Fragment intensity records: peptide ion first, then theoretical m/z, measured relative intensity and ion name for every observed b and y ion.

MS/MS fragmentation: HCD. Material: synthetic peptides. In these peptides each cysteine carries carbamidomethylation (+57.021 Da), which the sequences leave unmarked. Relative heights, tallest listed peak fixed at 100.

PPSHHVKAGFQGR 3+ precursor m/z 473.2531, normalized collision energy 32
175.12	6	y1
195.11	2	b2
232.14	2	y2
278.63	19	b5(2+)
328.17	3	b6(2+)
360.20	6	y3
382.21	19	y7(2+)
392.22	7	b7(2+)
419.20	16	b4
427.74	7	b8(2+)
431.75	3	y8(2+)
500.28	20	y9(2+)
507.27	6	y4
556.26	27	b5
564.29	39	y5
568.81	22	y10(2+)
612.32	19	y11(2+)
635.33	80	y6
655.33	12	b6
660.85	100	y12(2+)
763.42	64	y7
862.49	29	y8
999.55	19	y9

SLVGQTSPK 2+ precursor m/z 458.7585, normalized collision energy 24
201.12	54	b2
244.17	4	y2
300.19	9	b3
331.20	4	y3
358.70	23	y7(2+)
415.24	3	y8(2+)
432.25	4	y4
560.30	5	y5
617.33	63	y6
716.39	100	y7

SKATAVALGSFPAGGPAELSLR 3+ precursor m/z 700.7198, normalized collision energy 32
175.12	10	y1
216.13	4	b2
287.17	2	b3
288.20	3	y2
371.73	4	b8(2+)
375.24	9	y3
393.23	19	y7(2+)
421.74	5	y8(2+)
459.26	6	b5
485.77	3	y10(2+)
488.32	18	y4
534.30	98	y11(2+)
558.32	14	b6
607.83	9	y12(2+)
617.36	17	y5
629.36	22	b7
658.35	3	b15(2+)
688.40	12	y6
742.45	13	b8
785.45	49	y7
799.47	10	b9
842.47	27	y8
886.50	16	b10
899.49	85	y9
963.52	2	b21(2+)
970.53	54	y10
1033.57	15	b11
1067.58	100	y11
1214.65	3	y12
1315.70	3	b15
1358.71	4	y14

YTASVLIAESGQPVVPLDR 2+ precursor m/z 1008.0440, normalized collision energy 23
175.12	2	y1
290.15	2	y2
500.28	100	y4
522.26	3	b5
599.35	12	y5
635.34	7	b6
748.42	8	b7
795.47	48	y7
819.46	6	b8
923.53	6	y8
948.50	6	b9
980.55	15	y9
1035.54	5	b10
1067.58	13	y10
1092.56	2	b11
1196.63	11	y11
1220.62	25	b12
1267.66	19	y12
1380.75	7	y13
1416.74	3	b14
1493.83	5	y14
1515.81	14	b15

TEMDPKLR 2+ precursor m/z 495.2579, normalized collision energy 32
175.12	6	y1
231.10	41	b2
257.18	16	y4(2+)
288.20	2	y2
314.69	1	y5(2+)
362.14	2	b3
380.21	9	y6(2+)
416.30	2	y3
444.73	5	y7(2+)
477.16	3	b4
513.35	100	y4
628.38	16	y5
759.42	38	y6
888.46	4	y7

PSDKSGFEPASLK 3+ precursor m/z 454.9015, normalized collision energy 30
147.11	28	y1
185.09	9	b2
258.16	27	y5(2+)
260.20	12	y2
300.12	8	b3
347.23	20	y3
360.17	3	b7(2+)
418.27	15	y4
424.69	16	b8(2+)
428.21	7	b4
473.22	11	b9(2+)
508.74	8	b10(2+)
515.25	4	b5
515.32	100	y5
532.29	17	y10(2+)
589.81	13	y11(2+)
633.32	63	y12(2+)
644.36	17	y6
719.34	6	b7
791.43	4	y7
935.48	26	y9
1103.50	3	b11

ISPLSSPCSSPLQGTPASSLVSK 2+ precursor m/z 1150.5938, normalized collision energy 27
234.14	7	y2
298.18	6	b3
333.21	3	y3
411.26	5	b4
446.30	1	y4
498.29	3	b5
533.33	4	y5
585.32	9	b6
620.36	5	y6
788.45	27	y8
858.44	30	y17(2+)
889.50	4	y9
901.95	12	y18(2+)
929.44	5	b9
945.47	8	y19(2+)
946.52	16	y10
1016.47	8	b10
1050.54	100	y21(2+)
1074.58	5	y11
1094.05	8	y22(2+)
1187.66	1	y12
1226.61	4	b12
1284.72	30	y13
1354.67	3	b13
1371.75	8	y14
1458.78	4	y15
1512.74	5	b15
1618.81	1	y16
1715.86	18	y17
1802.90	5	y18
1889.93	1	y19

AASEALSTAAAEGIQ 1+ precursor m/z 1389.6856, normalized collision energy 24
430.19	3	b5
446.22	5	y4
517.26	6	y5
543.28	14	b6
588.30	12	y6
630.31	8	b7
659.34	20	y7
731.36	18	b8
760.38	21	y8
802.39	46	b9
847.42	25	y9
873.43	81	b10
944.47	65	b11
960.50	10	y10
1031.54	6	y11
1073.51	79	b12
1130.53	72	b13
1243.62	100	b14
1247.61	5	y13

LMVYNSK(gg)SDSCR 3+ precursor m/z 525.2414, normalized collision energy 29
175.12	20	y1
245.13	53	b2
335.15	3	y2
344.20	8	b3
422.18	26	y3
433.69	8	y6(2+)
477.21	24	y7(2+)
507.26	5	b4
519.26	5	b8(2+)
534.23	39	y8(2+)
537.21	27	y4
615.76	65	y9(2+)
624.24	100	y5
665.30	67	y10(2+)
730.82	23	y11(2+)
866.38	18	y6
953.41	42	y7
1067.45	41	y8
1230.52	13	y9

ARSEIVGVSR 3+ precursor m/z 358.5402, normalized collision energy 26
175.12	6	y1
222.61	2	b4(2+)
259.16	4	y5(2+)
262.15	12	y2
315.18	1	b3
361.22	7	y3
418.24	100	y4
444.22	52	b4
517.31	20	y5
557.30	75	b5
656.37	4	b6
713.39	4	b7